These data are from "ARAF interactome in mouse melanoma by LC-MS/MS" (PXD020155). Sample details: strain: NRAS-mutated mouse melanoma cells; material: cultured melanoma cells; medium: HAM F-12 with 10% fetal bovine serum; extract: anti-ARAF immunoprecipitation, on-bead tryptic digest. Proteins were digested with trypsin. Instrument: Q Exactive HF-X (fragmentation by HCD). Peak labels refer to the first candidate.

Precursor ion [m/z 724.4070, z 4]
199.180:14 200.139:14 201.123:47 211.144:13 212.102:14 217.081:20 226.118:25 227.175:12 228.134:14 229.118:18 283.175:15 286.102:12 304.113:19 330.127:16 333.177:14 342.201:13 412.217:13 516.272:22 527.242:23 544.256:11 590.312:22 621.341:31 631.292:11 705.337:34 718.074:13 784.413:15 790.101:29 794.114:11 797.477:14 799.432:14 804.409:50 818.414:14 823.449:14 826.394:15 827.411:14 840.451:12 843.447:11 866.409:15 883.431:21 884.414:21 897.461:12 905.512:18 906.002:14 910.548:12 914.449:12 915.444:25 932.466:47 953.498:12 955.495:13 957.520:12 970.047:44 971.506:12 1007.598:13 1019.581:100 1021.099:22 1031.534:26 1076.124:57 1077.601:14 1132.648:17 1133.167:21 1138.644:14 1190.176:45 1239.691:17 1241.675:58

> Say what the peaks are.
199.180 [int LI-CO] | 200.139 [int VQ-CO] | 201.123 [b2] | 211.144 [int LP] | 217.081 [int TD] | 227.175 [int LI] | 228.134 [int VQ] | 229.118 [int DL] | 286.102 [int STD-H2O] | 304.113 [int STD] | 330.127 [int DVD] | 333.177 [y3] | 342.201 [int DLI] | 516.272 [b5] | 590.312 [y5] | 621.341 [y11(2+)] | 631.292 [b6] | 705.337 [y6] | 804.409 [y7] | 905.512 [y16(2+)] | 914.449 [y8-H2O] | 915.444 [y8-NH3] | 932.466 [y8] | 970.047 [y17(2+)] | 1019.581 [y18(2+)] | 1031.534 [y9] | 1076.124 [y19(2+)] | 1132.648 [y20(2+)] | 1190.176 [y21(2+)] | 1241.675 [y11]

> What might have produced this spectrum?
LSTDVDLIVEVLRSLPLVQVDEKGEK - 99%

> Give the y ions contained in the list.
y3, y5, y6, y7, y8, y9, y11, y16, y17, y18, y19, y20 and y21.

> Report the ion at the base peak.
Peak at m/z 1019.581, assigned y18(2+): the last 18 residues (VEVLRSLPLVQVDEKGEK), charge 2+.

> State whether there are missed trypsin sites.
After R13 and K23; 2 in total.